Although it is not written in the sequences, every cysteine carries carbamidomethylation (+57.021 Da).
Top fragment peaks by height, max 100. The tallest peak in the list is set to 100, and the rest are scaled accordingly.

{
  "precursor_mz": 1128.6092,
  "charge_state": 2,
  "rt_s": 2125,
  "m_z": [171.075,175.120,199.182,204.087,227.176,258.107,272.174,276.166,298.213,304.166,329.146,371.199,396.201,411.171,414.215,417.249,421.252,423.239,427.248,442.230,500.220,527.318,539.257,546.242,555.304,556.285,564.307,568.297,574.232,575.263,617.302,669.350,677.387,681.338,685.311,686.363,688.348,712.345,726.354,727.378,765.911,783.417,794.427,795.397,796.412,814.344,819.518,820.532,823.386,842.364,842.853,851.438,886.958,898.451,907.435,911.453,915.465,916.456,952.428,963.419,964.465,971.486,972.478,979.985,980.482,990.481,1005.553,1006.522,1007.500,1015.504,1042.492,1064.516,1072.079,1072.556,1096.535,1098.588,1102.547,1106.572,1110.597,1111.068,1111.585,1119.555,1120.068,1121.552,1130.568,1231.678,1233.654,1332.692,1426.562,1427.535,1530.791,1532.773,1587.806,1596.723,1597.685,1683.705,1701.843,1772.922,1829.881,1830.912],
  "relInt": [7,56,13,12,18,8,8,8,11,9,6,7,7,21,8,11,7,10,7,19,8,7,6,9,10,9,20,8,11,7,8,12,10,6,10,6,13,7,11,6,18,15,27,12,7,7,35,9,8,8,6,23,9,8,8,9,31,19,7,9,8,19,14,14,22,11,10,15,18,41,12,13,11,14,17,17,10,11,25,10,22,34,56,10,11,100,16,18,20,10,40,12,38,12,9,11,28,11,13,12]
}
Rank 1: IIAEGANGPTTPEADK(+14.02)IFLER, probability 65%; alternatively IIAEGANGPTTPEAD(+14.02)KIFLER, probability 20%
Neutral mass: 2255.204 Da
Labelled peaks (first sequence):
175.12,y(1)
199.18,a(2)
227.18,b(2)
258.11,internal-AEG
298.21,b(3)
304.17,y(2)
417.25,y(3)
427.25,b(4)
527.32,a(6)
555.30,b(6)
564.31,y(4)
669.35,b(7)
677.39,y(5)
765.91,y(13)++
794.43,y(14)++
819.52,y(6)
851.44,y(15)++
886.96,y(16)++
907.44,b(10)-NH3
911.45,b(18)-H2O++
915.47,y(17)++
971.49,y(18)-NH3++
979.99,y(18)++
980.48,y(18)++ iso1
1005.55,y(8)
1006.52,y(19)-H2O++
1007.50,b(11)-H2O
1015.50,y(19)++
1120.07,prec-NH3++
1231.68,y(10)
1332.69,y(11)
1530.79,y(13)
1587.81,y(14)
1701.84,y(15)
1772.92,y(16)

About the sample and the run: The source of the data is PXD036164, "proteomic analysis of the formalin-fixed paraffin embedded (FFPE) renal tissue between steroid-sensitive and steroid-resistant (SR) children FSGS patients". Sample: Homo sapiens. Pediatric focal segmental glomerulosclerosis patients were compared by steroid response to find proteins and pathways linked to steroid resistance. Formalin-fixed paraffin-embedded renal biopsies from steroid-sensitive and steroid-resistant patients were profiled by label-free LC-MS/MS proteomics. Recorded for this sample: material: kidney biopsy, formalin-fixed paraffin-embedded; clinical group: focal segmental glomerulosclerosis (children). Protease for the digest: trypsin. Recorded with HCD fragmentation (instrument: Q Exactive HF).